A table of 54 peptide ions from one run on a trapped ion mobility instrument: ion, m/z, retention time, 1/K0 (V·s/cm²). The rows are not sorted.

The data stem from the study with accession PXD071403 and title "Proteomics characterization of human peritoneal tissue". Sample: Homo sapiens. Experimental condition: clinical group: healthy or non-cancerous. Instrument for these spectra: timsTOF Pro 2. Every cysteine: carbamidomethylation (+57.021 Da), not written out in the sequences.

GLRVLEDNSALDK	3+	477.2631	15.3	0.746
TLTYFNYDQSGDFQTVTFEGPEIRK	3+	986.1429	30.6	0.982
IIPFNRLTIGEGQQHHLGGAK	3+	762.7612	17.3	0.943
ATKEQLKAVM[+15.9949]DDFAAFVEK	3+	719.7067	29.1	0.862
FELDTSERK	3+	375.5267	8.8	0.701
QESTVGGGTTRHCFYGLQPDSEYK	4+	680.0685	14.3	0.893
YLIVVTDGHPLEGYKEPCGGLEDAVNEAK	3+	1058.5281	27.1	1.116
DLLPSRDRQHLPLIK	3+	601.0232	17.7	0.854
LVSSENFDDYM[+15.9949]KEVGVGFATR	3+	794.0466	25.7	1.026
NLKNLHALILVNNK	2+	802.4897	17.4	1.076
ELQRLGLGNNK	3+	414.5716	9.5	0.710
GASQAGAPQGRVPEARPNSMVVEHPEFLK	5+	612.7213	17.0	0.891
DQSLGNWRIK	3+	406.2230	16.5	0.713
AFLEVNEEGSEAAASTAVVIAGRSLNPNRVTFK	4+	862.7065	32.6	1.010
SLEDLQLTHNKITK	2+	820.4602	14.2	1.102
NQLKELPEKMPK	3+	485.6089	9.8	0.781
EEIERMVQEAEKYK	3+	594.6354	21.3	0.851
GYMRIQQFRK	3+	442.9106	9.1	0.701
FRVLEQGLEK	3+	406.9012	14.0	0.712
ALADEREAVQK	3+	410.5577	6.0	0.726
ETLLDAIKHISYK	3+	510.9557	30.2	0.762
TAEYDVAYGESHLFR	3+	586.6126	22.3	0.841
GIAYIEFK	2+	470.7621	22.3	0.791
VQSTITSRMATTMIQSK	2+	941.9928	17.4	1.217
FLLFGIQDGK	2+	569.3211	33.2	0.857
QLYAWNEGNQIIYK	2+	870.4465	25.6	1.083
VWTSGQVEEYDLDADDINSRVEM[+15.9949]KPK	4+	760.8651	22.2	0.923
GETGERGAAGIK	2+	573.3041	3.8	0.847
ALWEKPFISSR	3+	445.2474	20.3	0.705
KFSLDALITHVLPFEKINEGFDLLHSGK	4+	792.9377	39.1	0.967
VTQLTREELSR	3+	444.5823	8.7	0.751
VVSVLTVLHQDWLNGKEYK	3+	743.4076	31.6	0.933
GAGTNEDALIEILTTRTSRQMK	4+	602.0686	28.6	0.809
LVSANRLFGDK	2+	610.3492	14.9	0.938
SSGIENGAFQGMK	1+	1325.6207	14.6	1.541
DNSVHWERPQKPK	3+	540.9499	6.2	0.760
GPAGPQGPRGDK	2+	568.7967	3.4	0.807
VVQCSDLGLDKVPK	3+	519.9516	15.5	0.819
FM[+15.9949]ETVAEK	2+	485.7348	6.7	0.808
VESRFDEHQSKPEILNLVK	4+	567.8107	18.4	0.860
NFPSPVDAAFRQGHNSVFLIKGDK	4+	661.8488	26.0	0.874
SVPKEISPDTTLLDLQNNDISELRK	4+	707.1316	28.0	0.851
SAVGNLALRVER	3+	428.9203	15.2	0.749
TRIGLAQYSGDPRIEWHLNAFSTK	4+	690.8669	27.2	0.918
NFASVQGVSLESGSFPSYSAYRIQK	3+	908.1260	28.5	0.995
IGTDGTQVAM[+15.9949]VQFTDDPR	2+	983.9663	20.9	1.092
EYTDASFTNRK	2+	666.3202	7.8	0.931
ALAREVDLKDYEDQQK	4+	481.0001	13.2	0.789
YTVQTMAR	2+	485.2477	8.9	0.804
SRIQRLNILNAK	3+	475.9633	11.6	0.784
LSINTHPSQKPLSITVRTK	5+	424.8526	13.5	0.759
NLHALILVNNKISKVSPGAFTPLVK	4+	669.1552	28.5	0.898
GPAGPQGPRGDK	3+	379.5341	3.4	0.711
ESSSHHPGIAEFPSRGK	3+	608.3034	6.6	0.870